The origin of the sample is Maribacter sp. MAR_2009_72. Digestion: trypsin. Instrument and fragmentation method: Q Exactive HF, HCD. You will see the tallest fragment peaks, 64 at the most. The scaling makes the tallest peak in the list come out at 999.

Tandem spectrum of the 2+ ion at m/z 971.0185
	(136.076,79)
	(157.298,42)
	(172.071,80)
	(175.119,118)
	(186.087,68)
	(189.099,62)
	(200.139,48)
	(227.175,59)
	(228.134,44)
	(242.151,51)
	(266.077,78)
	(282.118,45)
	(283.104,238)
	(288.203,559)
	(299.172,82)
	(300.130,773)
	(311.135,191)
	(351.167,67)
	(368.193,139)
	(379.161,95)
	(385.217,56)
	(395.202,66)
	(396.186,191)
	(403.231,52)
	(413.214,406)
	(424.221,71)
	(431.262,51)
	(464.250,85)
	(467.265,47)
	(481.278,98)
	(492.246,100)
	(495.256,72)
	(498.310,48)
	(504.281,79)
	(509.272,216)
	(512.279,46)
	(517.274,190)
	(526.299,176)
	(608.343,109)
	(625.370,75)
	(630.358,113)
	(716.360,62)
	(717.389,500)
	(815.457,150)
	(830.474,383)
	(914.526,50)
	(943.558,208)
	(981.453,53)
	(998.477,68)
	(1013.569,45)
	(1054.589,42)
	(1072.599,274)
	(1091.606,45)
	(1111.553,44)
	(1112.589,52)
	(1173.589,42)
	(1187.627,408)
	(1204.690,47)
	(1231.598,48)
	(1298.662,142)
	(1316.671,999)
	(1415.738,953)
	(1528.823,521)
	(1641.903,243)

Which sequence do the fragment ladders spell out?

The precursor at m/z 971.0185, charge 2+, has a neutral mass of 1940.022 Da.

y series, read from the C-terminus, starting from water plus a proton (19.018):
y1 175.119: +156.101 = R
y2 288.203: +113.084 = L/I
y3 403.231: +115.028 = D
y4 517.274: +114.043 = N
y5 630.358: +113.084 = L/I
y6 717.389: +87.031 = S
y7 830.474: +113.085 = L/I
y8 943.558: +113.084 = L/I
y9 1072.599: +129.041 = E
y10 1187.627: +115.028 = D
y11 1316.671: +129.044 = E
y12 1415.738: +99.067 = V
y13 1528.823: +113.085 = L/I
y14 1641.903: +113.080 = L/I
End of the y ladder to MH+: 299.13 = a gap that this step does not resolve

b series, read from the N-terminus, starting from a proton (1.007):
b2 172.071: +171.064 = possibly G + N (order not shown)
b3 300.130: +128.059 = Q
b4 413.214: +113.084 = L/I
b5 526.299: +113.085 = L/I
b6 625.370: +99.071 = V
b? 998.477: +373.107 = a gap that this step does not resolve

These singly charged ions give only part of the sequence: [171.064 Da]QLLVEDELLSLNDLR. Read L as L or I.

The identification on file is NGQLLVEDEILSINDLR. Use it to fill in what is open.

NG weighs 171.064, for the gap of 171.064.
Total: 1940.021 Da calculated, 1940.022 Da from the precursor.

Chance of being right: 0.99
Ions assigned: y1 +R (175.12), y2 +L (288.20), y3 +D (403.23), y4 +N (517.27), y5 +I (630.36), y6 +S (717.39), y7 +L (830.47), y8 +I (943.56), y9 +E (1072.60), y10 +D (1187.63), y11 +E (1316.67), y12 +V (1415.74), y13 +L (1528.82), y14 +L (1641.90), b2 +NG (172.07), b3 +Q (300.13), b4 +L (413.21), b5 +L (526.30), b6 +V (625.37), b9 +EDE (998.48), y3-H2O (385.22), y9-H2O (1054.59), y11-H2O (1298.66), b3-H2O (282.12), b3-NH3 (283.10), b4-H2O (395.20), b4-NH3 (396.19), b5-NH3 (509.27), b6-NH3 (608.34), b9-NH3 (981.45), internal-GQ (186.09), internal-IN-CO (200.14), internal-LL (227.18), internal-IN (228.13), internal-QL (242.15), internal-GQL (299.17)